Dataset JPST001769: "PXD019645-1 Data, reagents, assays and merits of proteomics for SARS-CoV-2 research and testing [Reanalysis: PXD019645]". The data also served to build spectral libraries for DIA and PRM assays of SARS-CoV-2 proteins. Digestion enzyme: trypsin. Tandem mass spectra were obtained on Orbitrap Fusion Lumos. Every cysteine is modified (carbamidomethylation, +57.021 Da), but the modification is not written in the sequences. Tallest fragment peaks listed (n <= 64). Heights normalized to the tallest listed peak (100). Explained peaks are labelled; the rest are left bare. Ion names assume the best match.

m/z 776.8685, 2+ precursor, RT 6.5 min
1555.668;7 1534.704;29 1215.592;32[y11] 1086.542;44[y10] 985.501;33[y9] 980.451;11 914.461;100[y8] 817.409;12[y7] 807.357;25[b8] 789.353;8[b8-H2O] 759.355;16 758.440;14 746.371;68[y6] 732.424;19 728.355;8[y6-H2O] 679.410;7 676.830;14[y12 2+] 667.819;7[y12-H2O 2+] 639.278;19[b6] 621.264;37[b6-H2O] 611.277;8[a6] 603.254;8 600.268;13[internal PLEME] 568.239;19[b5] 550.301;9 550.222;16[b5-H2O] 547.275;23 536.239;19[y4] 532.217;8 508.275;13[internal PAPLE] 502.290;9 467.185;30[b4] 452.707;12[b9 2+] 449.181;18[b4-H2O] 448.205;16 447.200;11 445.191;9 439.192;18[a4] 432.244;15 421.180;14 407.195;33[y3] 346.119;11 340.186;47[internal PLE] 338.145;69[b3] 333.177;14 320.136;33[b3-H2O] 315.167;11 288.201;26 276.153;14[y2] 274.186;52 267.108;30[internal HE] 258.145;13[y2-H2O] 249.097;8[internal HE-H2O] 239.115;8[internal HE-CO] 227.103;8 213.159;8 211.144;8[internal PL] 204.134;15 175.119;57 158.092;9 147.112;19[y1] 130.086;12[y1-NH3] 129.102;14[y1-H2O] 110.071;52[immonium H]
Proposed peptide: EAHETAPAPLEMEK
Probability correct: 0.99
Next best: n/a
PTMs: none; Chemical formula: C66H105N17O24S; Mass error: -0.9 ppm; Backbone bonds with an ion: 12 of 13; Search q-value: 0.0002; Order taken from the database: E1-A2